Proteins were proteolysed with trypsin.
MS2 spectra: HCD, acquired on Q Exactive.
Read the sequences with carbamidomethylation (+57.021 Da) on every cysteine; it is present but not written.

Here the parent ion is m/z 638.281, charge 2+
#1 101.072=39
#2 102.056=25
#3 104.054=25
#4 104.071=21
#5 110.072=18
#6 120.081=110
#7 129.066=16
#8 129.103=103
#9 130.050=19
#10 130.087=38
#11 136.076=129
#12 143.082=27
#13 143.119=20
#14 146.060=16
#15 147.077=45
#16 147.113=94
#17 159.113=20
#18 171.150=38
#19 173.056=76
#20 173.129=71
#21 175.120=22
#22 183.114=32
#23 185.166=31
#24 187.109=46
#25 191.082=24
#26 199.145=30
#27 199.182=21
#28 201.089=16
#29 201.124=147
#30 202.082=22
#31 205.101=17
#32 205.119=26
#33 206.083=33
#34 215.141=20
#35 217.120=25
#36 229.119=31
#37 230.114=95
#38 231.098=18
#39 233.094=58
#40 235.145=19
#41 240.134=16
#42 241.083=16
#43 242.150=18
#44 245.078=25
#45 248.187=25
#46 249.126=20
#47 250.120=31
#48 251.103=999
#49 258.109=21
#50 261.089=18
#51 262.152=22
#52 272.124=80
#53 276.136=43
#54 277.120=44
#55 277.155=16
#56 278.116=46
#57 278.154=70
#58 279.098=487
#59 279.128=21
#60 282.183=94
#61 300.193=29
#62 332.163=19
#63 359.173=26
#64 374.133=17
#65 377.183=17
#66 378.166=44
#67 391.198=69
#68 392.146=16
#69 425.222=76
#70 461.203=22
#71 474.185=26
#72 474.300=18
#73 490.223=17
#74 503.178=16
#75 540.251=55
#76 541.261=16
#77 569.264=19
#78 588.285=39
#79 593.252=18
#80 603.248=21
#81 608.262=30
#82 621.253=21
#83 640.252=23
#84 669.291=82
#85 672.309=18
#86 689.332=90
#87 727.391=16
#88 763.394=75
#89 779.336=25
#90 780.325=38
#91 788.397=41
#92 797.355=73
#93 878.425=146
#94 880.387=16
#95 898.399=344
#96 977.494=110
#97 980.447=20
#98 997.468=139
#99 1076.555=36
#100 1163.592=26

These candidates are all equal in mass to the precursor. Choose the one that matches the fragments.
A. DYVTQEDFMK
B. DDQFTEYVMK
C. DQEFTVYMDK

Candidate A: DYVTQEDFMK.

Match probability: 99%
Annotated peaks: y1 (147.113), y2 (278.154), y3 (425.222), y4 (540.251), y5 (669.291), y6 (797.355), y7 (898.399), y8 (997.468), b2 (279.098), b3 (378.166), y1-H2O (129.103), y1-NH3 (130.087), y6-H2O (779.336), y6-NH3 (780.325), y7-H2O (880.387), y8-NH3 (980.447), b2-H2O (261.089), b4-H2O (461.203), a2 (251.103), int(VT-CO) (173.129), int(VT-H2O) (183.114), int(VT) (201.124), int(TQ) (230.114), int(ED) (245.078), int(QE) (258.109), int(EDF-H2O) (374.133), int(EDF) (392.146), int(TQED) (474.185), imm(Q) (101.072), imm(E) (102.056), imm(M) (104.054), imm(F) (120.081), imm(Y) (136.076)